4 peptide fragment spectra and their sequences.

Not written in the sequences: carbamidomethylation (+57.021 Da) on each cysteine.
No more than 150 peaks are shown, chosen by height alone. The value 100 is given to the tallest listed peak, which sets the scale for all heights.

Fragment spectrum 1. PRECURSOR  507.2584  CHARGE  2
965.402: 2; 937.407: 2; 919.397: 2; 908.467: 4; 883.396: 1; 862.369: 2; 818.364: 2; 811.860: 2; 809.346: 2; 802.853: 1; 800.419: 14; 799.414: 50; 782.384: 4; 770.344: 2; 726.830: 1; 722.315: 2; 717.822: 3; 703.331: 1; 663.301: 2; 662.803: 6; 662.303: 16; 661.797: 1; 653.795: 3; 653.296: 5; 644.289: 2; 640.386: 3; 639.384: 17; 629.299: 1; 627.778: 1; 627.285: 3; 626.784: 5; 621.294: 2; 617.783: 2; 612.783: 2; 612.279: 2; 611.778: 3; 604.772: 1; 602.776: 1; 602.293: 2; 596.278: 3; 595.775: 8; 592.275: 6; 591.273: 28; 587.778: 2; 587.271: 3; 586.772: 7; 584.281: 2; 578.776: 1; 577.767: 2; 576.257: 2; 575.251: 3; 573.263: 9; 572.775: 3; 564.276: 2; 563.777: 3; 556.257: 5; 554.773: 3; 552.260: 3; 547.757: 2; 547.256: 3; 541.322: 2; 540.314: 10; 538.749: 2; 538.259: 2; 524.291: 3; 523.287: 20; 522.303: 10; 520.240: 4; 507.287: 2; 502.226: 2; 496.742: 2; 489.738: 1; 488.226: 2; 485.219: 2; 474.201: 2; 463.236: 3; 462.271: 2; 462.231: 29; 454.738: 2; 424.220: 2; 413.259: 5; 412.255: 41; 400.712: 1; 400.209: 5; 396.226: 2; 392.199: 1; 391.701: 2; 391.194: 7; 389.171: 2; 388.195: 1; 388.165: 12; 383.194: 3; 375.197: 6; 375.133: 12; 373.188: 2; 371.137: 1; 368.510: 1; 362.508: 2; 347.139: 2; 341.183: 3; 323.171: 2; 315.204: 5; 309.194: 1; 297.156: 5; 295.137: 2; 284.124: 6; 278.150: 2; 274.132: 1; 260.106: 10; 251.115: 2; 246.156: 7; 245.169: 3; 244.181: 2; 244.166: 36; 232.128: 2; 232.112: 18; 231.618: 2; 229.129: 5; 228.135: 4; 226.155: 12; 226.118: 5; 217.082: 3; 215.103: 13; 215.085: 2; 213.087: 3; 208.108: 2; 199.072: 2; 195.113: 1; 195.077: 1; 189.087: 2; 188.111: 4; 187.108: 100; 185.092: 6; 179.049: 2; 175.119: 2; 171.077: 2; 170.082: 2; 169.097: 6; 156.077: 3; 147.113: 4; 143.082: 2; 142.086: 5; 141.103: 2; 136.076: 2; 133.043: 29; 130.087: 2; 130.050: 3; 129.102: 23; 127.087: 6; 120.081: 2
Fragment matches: 147.113 is y1 +K, 244.166 is y2 +P, 315.204 is y3 +A, 412.255 is y4 +P, 540.314 is y5 +Q, 639.384 is y6 +V, 799.414 is y7 +C, 400.209 is y7^2, 215.103 is b2 +DV, 375.133 is b3 +C, 474.201 is b4 +V, 770.344 is b7 +QPA, 129.102 is y1-18, 130.087 is y1-17, 226.155 is y2-18, 523.287 is y5-17, 782.384 is y7-17, 391.701 is y7-17^2, 187.108 is a2, 347.139 is a3, 141.103 is internal-PA-28, 169.097 is internal-PA, 226.118 is internal-QP, 228.135 is internal-VQ, 232.112 is internal-VC-28, 260.106 is internal-VC, 297.156 is internal-QPA, 388.165 is internal-CVQ, 396.226 is internal-VQPA, 485.219 is internal-CVQP, 133.043 is imm(C(cam)), 188.111 is a2 M+1, 245.169 is y2 M+1, 389.171 is internal-CVQ M+1, 392.199 is y7-17^2 M+1, 400.712 is y7^2 M+1, 413.259 is y4 M+1, 524.291 is y5-17 M+1, 541.322 is y5 M+1, 640.386 is y6 M+1, 800.419 is y7 M+1
Match: DVCVQPAPK (confident, 99%)
Explained intensity: 58% | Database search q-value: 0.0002 | Source protein: Hemolin (LOC113507179, A0A7E5WY89) | Species: Trichoplusia ni | Precursor neutral mass: 1012.502 Da | Residues the ladder does not order: D1-V2

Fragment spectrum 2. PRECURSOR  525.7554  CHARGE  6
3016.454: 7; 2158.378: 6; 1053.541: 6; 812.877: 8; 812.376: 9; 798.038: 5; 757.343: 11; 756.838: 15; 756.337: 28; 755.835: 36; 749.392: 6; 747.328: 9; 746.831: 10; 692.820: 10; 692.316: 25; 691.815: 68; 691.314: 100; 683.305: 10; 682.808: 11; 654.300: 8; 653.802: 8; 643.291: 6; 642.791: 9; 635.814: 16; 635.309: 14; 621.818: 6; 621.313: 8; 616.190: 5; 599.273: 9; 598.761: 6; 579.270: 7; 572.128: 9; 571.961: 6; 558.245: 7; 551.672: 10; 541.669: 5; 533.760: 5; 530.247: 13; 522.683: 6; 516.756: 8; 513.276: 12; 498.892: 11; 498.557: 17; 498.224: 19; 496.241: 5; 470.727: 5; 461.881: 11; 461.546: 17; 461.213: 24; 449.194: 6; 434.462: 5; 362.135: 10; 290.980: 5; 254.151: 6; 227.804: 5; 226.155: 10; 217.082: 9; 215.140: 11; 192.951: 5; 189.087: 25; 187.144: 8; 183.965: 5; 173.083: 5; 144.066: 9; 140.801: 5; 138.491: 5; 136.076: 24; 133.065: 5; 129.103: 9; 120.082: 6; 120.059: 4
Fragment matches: 599.273 is y10^2, 642.791 is y11^2 +S, 691.314 is y12^2 +P, 461.213 is y12^3, 755.835 is y13^2 +E, 812.376 is y14^2 +I, 217.082 is b2 +DT, 530.247 is b9^2, 635.309 is b11^2 +PL, 682.808 is y12-17^2, 746.831 is y13-18^2, 3016.454 is y27-18, 362.135 is b3-18, 189.087 is a2, 187.144 is internal-TI-28, 215.140 is internal-TI, 136.076 is imm(Y), 461.546 is y12^3 M+1, 461.881 is y12^3 M+2, 635.814 is b11^2 M+1, 643.291 is y11^2 M+1, 683.305 is y12-17^2 M+1, 691.815 is y12^2 M+1, 692.316 is y12^2 M+2, 692.820 is y12^2 M+3, 747.328 is y13-18^2 M+1, 756.337 is y13^2 M+1, 756.838 is y13^2 M+2, 757.343 is y13^2 M+3, 812.877 is y14^2 M+1
Match: DTYLEHKGDPLVGTIEPSMHMGRHRTDG (fairly confident, 90%)
Explained intensity: 66% | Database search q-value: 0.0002 | Source protein: Exocyst complex component 2 (LOC113492860, A0A7E5VDK1) | Species: Trichoplusia ni | Precursor neutral mass: 3148.489 Da | Residues the ladder does not order: D1-T2, Y3-D9, P10-L11, V12-T14, M19-G28

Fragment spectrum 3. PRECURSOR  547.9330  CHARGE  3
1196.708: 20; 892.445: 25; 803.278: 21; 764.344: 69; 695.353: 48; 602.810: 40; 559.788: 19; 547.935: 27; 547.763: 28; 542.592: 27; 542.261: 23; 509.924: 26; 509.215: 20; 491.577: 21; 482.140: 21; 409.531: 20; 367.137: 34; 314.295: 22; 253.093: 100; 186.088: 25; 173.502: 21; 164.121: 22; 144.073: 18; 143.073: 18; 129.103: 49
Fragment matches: 764.344 is y6, 892.445 is y7 +K, 602.810 is y10^2 +AQL, 695.353 is y12^2 +NA, 253.093 is b2 +DH, 367.137 is b3 +N, 509.215 is b5 +AA, 542.261 is parent-17^3, 547.935 is parent^3, 186.088 is internal-NA, 542.592 is parent-17^3 M+1
Match: DHNAAQLKHERDHA (fairly confident, 90%)
Explained intensity: 57% | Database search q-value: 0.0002 | Precursor neutral mass: 1640.777 Da | Residues the ladder does not order: D1-H2, Q6-L7, H9-A14

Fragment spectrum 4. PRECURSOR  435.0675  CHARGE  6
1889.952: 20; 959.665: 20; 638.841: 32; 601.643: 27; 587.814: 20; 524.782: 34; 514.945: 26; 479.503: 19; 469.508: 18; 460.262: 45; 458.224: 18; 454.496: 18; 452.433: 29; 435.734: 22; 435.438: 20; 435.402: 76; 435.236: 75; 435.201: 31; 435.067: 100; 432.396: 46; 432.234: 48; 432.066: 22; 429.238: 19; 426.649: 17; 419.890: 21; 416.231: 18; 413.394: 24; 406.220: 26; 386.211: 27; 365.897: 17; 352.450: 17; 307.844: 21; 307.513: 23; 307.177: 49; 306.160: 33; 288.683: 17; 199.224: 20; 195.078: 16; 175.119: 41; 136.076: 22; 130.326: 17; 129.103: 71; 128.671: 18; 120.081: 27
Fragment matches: 175.119 is y1 +R, 306.160 is y2 +M, 460.262 is y7^2, 307.177 is y7^3, 524.782 is y8^2 +E, 638.841 is y10^2 +EV, 432.066 is parent-18^6, 432.234 is parent-17^6, 435.067 is parent^6, 136.076 is imm(Y), 307.513 is y7^3 M+1, 435.236 is parent^6 M+1, 435.402 is parent^6 M+2
Match: DYRKKLMEHKEVESRLKEMR (fairly confident, 90%)
Explained intensity: 45% | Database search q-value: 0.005 | Source protein: 26S proteasome regulatory subunit 10B (LOC113494826, A0A7E5VLC9) | Species: Trichoplusia ni | Precursor neutral mass: 2604.361 Da | Residues the ladder does not order: D1-K10, E11-V12, S14-E18

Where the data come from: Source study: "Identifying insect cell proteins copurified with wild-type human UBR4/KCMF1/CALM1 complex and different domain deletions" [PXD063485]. The origin of the sample is Trichoplusia ni. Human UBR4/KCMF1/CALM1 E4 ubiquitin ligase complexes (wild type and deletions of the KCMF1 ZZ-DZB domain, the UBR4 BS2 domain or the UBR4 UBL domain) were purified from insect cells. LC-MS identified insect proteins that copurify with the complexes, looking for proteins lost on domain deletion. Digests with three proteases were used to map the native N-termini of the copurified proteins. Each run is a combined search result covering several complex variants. Sample conditions: strain: High Five cells; material: purified recombinant human UBR4/KCMF1/CALM1 complex with copurified insect proteins; extract: HisTrap affinity and size-exclusion purification. Protease for the digest: Asp-N. Instrument = Orbitrap Exploris 480; fragmentation = HCD.